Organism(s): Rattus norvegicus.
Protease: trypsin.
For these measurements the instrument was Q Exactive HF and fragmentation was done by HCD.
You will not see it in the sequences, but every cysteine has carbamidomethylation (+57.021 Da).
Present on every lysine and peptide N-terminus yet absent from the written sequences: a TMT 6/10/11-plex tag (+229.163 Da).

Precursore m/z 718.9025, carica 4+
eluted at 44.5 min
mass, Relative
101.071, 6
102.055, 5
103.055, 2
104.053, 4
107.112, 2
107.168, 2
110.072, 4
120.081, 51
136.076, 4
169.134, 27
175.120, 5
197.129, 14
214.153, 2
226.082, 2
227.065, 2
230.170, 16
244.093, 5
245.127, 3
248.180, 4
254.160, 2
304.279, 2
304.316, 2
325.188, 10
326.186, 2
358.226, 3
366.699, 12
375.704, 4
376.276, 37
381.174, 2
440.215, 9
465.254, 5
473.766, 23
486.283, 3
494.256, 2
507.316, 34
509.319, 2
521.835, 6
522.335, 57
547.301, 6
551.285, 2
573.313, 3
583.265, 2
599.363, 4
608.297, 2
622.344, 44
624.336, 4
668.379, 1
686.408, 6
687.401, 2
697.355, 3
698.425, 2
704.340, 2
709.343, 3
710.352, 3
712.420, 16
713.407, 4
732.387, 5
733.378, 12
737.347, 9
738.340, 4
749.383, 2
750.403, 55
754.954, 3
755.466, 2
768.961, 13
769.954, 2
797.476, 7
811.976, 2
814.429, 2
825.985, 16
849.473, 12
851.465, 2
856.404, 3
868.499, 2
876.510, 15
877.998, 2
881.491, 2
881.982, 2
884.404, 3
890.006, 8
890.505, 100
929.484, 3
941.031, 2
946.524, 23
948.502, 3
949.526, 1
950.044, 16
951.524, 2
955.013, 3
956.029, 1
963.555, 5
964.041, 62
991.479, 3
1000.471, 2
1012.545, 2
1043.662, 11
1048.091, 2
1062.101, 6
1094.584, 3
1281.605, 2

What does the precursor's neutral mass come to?
Mass (neutral) 2871.581 Da, computed as (m/z − 1.00728) × 4.

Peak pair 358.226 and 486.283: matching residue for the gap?
The gap equals 128.057 and corresponds to glutamine (Q), which has a residue mass of 128.059.

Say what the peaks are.
101.07	imm(Q)
102.06	imm(E)
104.05	imm(M)
120.08	imm(F)
169.13	PV-CO internal
197.13	PV internal
230.17	intact tag
244.09	QD internal
245.13	FP internal
254.16	y2^2
325.19	PVQ internal
358.23	b1
366.70	y4-H2O^2
375.70	y4^2
376.28	y1
440.22	PVQD internal
465.25	y6-NH3^2
473.77	y6^2
486.28	b2
507.32	y2
522.34	b5^2
547.30	y7^2
551.29	PGPELG internal
622.34	y3
686.41	b4
712.42	b9^2
732.39	y4-H2O
733.38	y4-NH3
750.40	y4
768.96	b10^2
797.48	b11^2
825.99	b12^2
849.47	y5
881.49	b13-H2O^2
881.98	b13-NH3^2
890.51	b13^2
946.52	y6
964.04	b14^2
1043.66	b5
1062.10	b16^2

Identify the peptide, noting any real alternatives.
QQSIKPGPELGGEFPVQDMK (confident, 99%)

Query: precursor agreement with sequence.
The computed m/z is 718.9016; the error is therefore +1.2 ppm.

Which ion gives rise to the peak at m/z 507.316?
Ion y2 is the peak at m/z 507.316: the last 2 residues (MK), charge 1+.

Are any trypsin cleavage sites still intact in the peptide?
Missed cleavages: none.

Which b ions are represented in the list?
b1, b2, b4, b5, b9, b10, b11, b12, b13, b14 and b16.